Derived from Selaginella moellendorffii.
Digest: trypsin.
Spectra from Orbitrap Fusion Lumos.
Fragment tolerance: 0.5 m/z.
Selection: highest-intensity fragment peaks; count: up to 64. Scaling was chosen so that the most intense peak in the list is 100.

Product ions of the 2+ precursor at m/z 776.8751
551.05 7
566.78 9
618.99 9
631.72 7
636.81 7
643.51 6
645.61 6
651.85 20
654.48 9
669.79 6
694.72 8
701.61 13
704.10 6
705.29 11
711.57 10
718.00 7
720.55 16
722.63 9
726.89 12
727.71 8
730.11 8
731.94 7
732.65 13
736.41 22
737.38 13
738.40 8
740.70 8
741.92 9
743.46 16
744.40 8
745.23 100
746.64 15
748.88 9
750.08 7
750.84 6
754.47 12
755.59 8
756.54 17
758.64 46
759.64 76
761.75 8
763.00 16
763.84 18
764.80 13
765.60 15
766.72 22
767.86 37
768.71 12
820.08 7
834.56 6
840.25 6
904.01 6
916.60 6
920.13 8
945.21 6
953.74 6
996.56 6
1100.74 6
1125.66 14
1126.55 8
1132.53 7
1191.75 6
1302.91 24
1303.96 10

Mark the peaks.
701.61 → y7
953.74 → y9 +HD
1100.74 → y10 +M(ox)
551.05 → y10++
1302.91 → y12 +SD
651.85 → y12++
720.55 → y13++ +H
834.56 → b7-H2O
767.86 → p-H2O++
1303.96 → y12 13C

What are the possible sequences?
#1 LHSDM(ox)HDDVLGAVK - secure, 98%